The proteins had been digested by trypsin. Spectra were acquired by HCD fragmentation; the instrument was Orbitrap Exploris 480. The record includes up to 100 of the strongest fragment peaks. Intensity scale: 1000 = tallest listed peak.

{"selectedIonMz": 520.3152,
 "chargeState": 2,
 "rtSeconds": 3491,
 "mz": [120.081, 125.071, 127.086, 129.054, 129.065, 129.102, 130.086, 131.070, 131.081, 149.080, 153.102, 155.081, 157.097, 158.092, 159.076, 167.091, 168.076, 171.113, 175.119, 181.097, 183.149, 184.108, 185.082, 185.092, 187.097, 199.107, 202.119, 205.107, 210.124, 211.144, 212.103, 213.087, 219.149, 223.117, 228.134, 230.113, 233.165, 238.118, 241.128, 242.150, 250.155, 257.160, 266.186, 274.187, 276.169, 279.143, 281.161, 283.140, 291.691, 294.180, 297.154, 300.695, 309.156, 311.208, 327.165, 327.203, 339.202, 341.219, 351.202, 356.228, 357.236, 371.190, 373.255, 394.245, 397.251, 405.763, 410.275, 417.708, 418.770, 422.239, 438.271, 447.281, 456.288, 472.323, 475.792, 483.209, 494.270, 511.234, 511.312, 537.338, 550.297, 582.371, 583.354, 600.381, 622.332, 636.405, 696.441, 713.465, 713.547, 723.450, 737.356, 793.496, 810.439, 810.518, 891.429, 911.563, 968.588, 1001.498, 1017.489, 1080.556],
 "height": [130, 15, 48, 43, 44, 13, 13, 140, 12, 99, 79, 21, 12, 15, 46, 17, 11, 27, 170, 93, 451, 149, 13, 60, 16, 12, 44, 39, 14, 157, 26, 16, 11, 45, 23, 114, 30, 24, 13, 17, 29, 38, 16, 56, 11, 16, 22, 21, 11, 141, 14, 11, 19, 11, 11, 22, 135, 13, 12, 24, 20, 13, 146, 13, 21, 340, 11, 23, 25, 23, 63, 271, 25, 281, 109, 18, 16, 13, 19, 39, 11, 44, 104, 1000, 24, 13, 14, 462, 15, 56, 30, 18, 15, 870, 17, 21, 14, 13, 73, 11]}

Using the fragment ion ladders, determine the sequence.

Converting the precursor at m/z 520.3152 (2+) to neutral mass gives 1038.616 Da.

The y ladder begins at 19.018 (water plus a proton) and is read from the C-terminus:
y1 175.119: +156.101 = R
y2 274.187: +99.068 = V
y3 373.255: +99.068 = V
y4 472.323: +99.068 = V
y5 600.381: +128.058 = Q
y6 713.465: +113.084 = L/I
y7 810.518: +97.053 = P
y8 911.563: +101.045 = T
y9 968.588: +57.025 = G
What is left from the last y ion to MH+: 71.04 = A

The b ions, taken from the N-terminus, build up from a proton (1.007):
b ion 129.065: +128.058 = possibly Q, or A + G
b ion 230.113: +101.048 = T
b ion 327.165: +97.052 = P

Peptide: AGTPIQVVVR | calculated mass: 1038.619 Da. These steps cannot tell L from I.

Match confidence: confident
Assignments:
b2 129.065
internal GT-CO 131.081
y1-NH3 158.092
internal GT 159.076
internal TP-CO 171.113
y1 175.119
internal TP-H2O 181.097
internal PI-CO 183.149
internal TP 199.107
a3 202.119
internal PI 211.144
b3-H2O 212.103
internal QV 228.134
b3 230.113
internal IQ 242.150
y2-NH3 257.160
y2 274.187
y5++ 300.695
b4-H2O 309.156
b4 327.165
internal QVV 327.203
internal PIQ 339.202
internal IQV 341.219
y3-NH3 356.228
y6++ 357.236
y3 373.255
y7-NH3++ 397.251
y7++ 405.763
b5-H2O 422.239
internal PIQV 438.271
y8-H2O++ 447.281
y8++ 456.288
y4 472.323
y9-H2O++ 475.792
parent-H2O++ 511.312
internal PIQVV 537.338
b6-H2O 550.297
y5-NH3 583.354
y5 600.381
internal PIQVVV 636.405
y6-NH3 696.441
y6 713.465
y7-NH3 793.496
y7 810.518
y8 911.563
y9 968.588